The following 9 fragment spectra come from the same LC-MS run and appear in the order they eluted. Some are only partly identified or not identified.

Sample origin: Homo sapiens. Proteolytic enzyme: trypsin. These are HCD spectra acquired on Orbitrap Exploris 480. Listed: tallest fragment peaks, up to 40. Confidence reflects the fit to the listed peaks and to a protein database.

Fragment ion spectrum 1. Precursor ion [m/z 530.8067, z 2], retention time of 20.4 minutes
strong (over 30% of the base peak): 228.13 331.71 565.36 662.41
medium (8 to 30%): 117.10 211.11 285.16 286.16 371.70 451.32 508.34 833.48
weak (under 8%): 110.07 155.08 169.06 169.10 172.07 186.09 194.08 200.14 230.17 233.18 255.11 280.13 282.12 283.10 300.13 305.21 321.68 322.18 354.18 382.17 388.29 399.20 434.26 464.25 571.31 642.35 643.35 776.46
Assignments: 662.41 -> y4, 331.71 -> y4^2+, 228.13 -> b2, 565.36 -> y3, 508.34 -> y2, 833.48 -> y6, 211.11 -> b2-NH3, 285.16 -> b3, 451.32 -> y1, 300.13 -> int QGN, 186.09 -> int QG, 305.21 -> whole tag, 399.20 -> b4, 155.08 -> int PG, 776.46 -> y5, 382.17 -> b4-NH3, 172.07 -> int GN, 200.14 -> a2
Peptide: VQGNPGGK(+304.21) (prob. 99%)
Formula: C39[13C]7H78N12[15N]2O14
Precursor error: -0.8 ppm
Cleavages seen: 6 of 7
Protein: Lipoma-preferred partner (LPP, Q93052)
Order not fixed by the main ion series: V1-Q2

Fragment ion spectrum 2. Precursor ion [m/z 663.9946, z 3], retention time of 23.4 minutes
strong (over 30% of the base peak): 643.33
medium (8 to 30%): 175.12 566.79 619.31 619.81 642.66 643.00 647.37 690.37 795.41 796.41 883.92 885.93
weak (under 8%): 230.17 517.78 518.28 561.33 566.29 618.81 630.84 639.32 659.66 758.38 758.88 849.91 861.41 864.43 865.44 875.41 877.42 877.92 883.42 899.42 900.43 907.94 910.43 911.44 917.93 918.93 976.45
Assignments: 690.37 -> b5, 566.79 -> b9^2+ 13C, 175.12 -> y1, 566.29 -> b9^2+, 561.33 -> b4, 899.42 -> b17-H2O^2+
Peptide: (+304.21)-GAAGEP(+15.99)GRDGVP(+15.99)GGP(+15.99)GMR (prob. 25%)

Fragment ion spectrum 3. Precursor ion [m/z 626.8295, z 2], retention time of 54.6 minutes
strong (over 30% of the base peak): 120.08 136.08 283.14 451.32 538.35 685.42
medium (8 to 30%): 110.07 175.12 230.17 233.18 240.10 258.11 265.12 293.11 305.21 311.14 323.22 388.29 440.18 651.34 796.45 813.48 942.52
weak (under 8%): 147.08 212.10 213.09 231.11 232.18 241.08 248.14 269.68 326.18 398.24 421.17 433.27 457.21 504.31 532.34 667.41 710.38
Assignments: 283.14 -> a2, 120.08 -> immonium F, 538.35 -> y2, 136.08 -> immonium Y, 685.42 -> y3, 451.32 -> y1, 311.14 -> b2, 305.21 -> whole tag, 240.10 -> int EQ-H2O, 796.45 -> y4-NH3, 258.11 -> int EQ, 813.48 -> y4, 293.11 -> int YE, 942.52 -> y5, 265.12 -> int YE-CO, 440.18 -> b3, 421.17 -> int YEQ, 398.24 -> y4-H2O^2+, 667.41 -> y3-H2O
Peptide: FYEQFSK(+304.21) (prob. 98%)
Formula: C54[13C]7H86N10[15N]2O16
Precursor error: -1.3 ppm
Cleavages seen: 5 of 6
Protein: Heat shock protein HSP 90-alpha (HSP90AA1, P07900)
Order not fixed by the main ion series: F1-Y2

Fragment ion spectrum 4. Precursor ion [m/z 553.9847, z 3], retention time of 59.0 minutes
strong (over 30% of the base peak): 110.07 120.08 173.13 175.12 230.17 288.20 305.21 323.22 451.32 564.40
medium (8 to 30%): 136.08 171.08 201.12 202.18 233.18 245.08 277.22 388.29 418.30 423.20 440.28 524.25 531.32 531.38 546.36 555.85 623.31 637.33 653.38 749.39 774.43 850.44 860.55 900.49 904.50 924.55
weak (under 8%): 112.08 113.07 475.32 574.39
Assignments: 451.32 -> y1, 110.07 -> immonium H, 305.21 -> whole tag, 564.40 -> y2, 173.13 -> a2, 860.55 -> y6-CH4SO, 850.44 -> b9, 201.12 -> b2, 623.31 -> b6, 423.20 -> int GEVH, 924.55 -> y6
Peptide: VTGEVHIGGVM(+15.99)LK(+304.21) (prob. 99%)
Formula: C67[13C]7H127N17[15N]2O21S
Precursor error: -1.7 ppm
Cleavages seen: 6 of 12
Protein: Fermitin family homolog 2 (FERMT2, Q96AC1)
Order not fixed by the main ion series: V1-T2, G3-H6, V10-M11

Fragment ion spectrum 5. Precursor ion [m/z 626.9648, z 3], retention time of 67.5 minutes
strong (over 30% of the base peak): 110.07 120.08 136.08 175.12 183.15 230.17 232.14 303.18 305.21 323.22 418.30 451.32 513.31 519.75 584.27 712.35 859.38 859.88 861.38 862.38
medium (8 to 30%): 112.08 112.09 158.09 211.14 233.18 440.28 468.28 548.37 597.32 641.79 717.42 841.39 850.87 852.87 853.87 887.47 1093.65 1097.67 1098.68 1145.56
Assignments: 175.12 -> y1, 513.31 -> y5, 584.27 -> y10^2+, 712.35 -> b3, 305.21 -> whole tag, 303.18 -> y3, 519.75 -> y9^2+, 136.08 -> immonium Y, 232.14 -> y2, 158.09 -> y1-NH3, 112.09 -> immonium R-NH3, 841.39 -> b4, 597.32 -> b2, 440.28 -> a1, 468.28 -> b1, 887.47 -> y8, 641.79 -> y11^2+
Peptide: (+304.21)-YEDEEC(+57.02)TLPIAGR plus a sodium ion in place of a proton (+21.982 Da), site not determined (prob. 90%)
Protein: Fibrillin-1 (FBN1, P35555)

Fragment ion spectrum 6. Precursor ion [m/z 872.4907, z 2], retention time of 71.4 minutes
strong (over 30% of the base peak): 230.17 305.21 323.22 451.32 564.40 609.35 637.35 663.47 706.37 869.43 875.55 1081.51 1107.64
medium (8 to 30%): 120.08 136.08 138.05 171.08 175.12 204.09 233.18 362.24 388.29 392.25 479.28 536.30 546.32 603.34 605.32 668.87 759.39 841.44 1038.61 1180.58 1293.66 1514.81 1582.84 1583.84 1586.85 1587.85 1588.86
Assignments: 875.55 -> y5, 1107.64 -> y7, 451.32 -> y1, 637.35 -> b4, 869.43 -> b6, 706.37 -> b5, 305.21 -> whole tag, 1081.51 -> b8, 663.47 -> y3, 564.40 -> y2, 609.35 -> a4, 841.44 -> a6, 392.25 -> b1, 1293.66 -> b10, 479.28 -> b2, 1180.58 -> b9, 171.08 -> int TS(-18.01), 536.30 -> b3, 136.08 -> immonium Y, 1038.61 -> y6
Peptide: (+304.21)-SSGTS(-18.01)YPDVLK(+304.21) (prob. 90%)
Formula: C66[13C]14H128N14[15N]4O24
Precursor error: -1.8 ppm
Cleavages seen: 9 of 10
Protein: Serine protease 1 (PRSS1, P00760)
Order not fixed by the main ion series: P7-D8

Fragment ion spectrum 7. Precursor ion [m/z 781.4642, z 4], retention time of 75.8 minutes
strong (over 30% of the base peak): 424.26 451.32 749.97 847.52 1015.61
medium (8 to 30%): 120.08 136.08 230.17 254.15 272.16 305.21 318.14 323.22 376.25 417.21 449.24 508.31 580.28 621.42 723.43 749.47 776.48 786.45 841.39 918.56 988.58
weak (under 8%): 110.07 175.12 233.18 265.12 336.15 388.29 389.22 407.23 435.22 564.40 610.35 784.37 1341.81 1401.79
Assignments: 451.32 -> y1, 136.08 -> immonium Y, 305.21 -> whole tag, 776.48 -> y8^2+, 786.45 -> b9^2+, 376.25 -> b1, 723.43 -> b4, 610.35 -> b3
Peptide: (+304.21)-AAYLQ(+0.98)ETGK(+304.21)PLDETLK(+304.21)K(+304.21) (prob. 75%)

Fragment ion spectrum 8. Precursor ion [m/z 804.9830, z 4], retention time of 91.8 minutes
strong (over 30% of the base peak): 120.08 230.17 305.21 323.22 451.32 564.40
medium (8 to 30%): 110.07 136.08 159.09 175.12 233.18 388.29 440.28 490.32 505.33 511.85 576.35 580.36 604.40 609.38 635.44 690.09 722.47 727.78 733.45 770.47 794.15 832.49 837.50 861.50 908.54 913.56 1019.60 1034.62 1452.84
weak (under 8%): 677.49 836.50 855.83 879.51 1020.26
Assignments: -
Peptide: no peptide assigned

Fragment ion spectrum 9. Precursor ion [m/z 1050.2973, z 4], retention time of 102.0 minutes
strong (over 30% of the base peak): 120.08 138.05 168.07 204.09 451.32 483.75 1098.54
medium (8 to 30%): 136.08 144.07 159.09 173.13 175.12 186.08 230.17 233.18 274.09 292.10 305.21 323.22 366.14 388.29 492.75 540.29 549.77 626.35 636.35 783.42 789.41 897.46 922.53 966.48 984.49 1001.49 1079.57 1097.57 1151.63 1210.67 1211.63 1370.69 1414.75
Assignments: 1098.54 -> y10, 120.08 -> immonium F, 305.21 -> whole tag, 1097.57 -> b7, 175.12 -> y1, 783.42 -> b4, 984.49 -> b6, 1414.75 -> y24^2+, 1210.67 -> b8, 1211.63 -> y11, 966.48 -> b6-H2O, 636.35 -> b3, 897.46 -> b5, 1370.69 -> b9, 789.41 -> y7, 1001.49 -> y9, 922.53 -> y14^2+, 1151.63 -> y18^2+, 549.77 -> y10^2+, 1079.57 -> b7-H2O
Peptide: (+304.21)-ETTFNSLLC(+57.02)PSGGEVSEELSLK(+304.21)LPPN(+0.98)VVEESAR (prob. 90%)
Formula: C170[13C]14H299N41[15N]4O63S
Precursor error: -1.1 ppm
Cleavages seen: 14 of 32
Protein: Alpha-2-macroglobulin (A2M, P01023)
Order not fixed by the main ion series: E1-T3, P10-V15, S16-L19, S20-K22, P25-N26, V27-A32